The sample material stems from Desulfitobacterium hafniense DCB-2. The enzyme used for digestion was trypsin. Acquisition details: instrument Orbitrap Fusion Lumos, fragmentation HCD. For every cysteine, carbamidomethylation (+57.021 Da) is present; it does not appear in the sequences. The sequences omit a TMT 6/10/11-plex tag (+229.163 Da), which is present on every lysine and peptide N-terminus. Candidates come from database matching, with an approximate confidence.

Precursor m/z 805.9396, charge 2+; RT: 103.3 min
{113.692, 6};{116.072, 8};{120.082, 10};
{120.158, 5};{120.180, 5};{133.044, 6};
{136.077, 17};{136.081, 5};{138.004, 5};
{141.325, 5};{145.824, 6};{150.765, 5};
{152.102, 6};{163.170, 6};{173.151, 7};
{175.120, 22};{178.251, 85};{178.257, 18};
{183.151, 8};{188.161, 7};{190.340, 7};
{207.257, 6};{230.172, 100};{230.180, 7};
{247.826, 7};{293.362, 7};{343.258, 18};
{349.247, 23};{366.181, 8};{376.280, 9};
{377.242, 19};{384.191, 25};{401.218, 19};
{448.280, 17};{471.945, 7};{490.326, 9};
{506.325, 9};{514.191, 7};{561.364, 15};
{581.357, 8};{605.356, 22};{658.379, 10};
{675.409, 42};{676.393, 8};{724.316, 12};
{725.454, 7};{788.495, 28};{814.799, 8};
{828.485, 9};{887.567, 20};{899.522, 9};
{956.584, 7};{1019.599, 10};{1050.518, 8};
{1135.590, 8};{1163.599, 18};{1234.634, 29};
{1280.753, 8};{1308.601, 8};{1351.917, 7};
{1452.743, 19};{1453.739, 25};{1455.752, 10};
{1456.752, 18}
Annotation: {"y1": 175.120, "y3": 401.218, "y5": 724.316, "y8": 1050.518, "y9": 1163.599, "y10": 1234.634, "b1": 377.242, "b2": 448.280, "b3": 561.364, "b4": 675.409, "b5": 788.495, "b6": 887.567, "y3-17": 384.191, "b4-17": 658.379, "a1": 349.247, "imm(F)": 120.082, "imm(C(cam))": 133.044, "imm(Y)": 136.077, "intact tag": 230.172}
Interpretation: FALNLVCYPER, probability 0.99
Monoisotopic mass: 1609.8489 Da
Intensity explained: 48%
Bonds covered: 8 of 10
Protein: Selenide, water dikinase (selD, B8FWU2)
Taxon: Desulfitobacterium hafniense
Precursor neutral mass: 1609.865 Da
Specificity: one end was not made by the enzyme
Order not fixed by the main ion series: C7-Y8, P9-E10